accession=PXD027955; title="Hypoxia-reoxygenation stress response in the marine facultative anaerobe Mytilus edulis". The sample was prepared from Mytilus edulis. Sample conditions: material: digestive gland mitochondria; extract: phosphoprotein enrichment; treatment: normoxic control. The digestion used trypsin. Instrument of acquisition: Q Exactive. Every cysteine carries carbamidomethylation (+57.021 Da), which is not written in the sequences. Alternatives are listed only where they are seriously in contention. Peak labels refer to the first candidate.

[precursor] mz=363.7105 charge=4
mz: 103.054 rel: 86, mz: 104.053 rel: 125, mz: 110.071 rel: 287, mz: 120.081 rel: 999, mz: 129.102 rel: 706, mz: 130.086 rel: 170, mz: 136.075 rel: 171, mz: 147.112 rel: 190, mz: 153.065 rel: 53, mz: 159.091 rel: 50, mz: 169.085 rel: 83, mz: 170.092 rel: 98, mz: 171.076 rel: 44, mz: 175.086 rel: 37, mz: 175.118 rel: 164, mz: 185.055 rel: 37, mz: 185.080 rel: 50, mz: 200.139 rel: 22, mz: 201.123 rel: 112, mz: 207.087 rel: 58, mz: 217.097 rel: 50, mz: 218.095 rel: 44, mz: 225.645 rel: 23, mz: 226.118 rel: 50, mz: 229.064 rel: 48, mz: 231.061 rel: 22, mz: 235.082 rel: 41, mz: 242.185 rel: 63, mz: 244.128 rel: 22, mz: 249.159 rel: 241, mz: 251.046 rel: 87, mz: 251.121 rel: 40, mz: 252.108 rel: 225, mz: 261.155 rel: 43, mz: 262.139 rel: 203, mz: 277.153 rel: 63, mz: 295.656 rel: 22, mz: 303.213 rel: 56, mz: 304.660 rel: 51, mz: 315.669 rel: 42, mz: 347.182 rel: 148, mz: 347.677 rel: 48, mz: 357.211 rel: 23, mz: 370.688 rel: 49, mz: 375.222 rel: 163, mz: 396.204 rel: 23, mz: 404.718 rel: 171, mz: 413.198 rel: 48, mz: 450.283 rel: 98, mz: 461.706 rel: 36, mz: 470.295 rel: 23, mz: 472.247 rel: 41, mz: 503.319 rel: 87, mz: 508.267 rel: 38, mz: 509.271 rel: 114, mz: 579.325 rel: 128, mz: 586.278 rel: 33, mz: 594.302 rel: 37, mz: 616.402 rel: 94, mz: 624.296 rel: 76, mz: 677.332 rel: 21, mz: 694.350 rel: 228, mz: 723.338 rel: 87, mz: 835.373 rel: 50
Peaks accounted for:
- imm. H, 110.071
- y1-H2O, 129.102
- y1-NH3, 130.086
- y1, 147.112
- b2-NH3, 235.082
- y2-H2O, 244.128
- b2, 252.108
- y2, 262.139
- b5-H2O++, 295.656
- b5++, 304.660
- b3-H2O, 347.182
- y3-H2O, 357.211
- y3, 375.222
- int. DILK, 470.295
- y4, 503.319
- y5, 616.402
- b6, 723.338
Leading candidate: HNLKDDILKLDK
Assignment confidence: near certain, 99%
Modifications: none | Molecular formula: C64H110N18O20 | Mass error: -1.0 ppm | Protein match: MFN2 (MEDL_27245, A0A8S3RX23) | Taxon: Mytilus edulis | Neutral mass: 1450.813 Da | Residues whose order the peaks leave open: H1-N2, L3-D5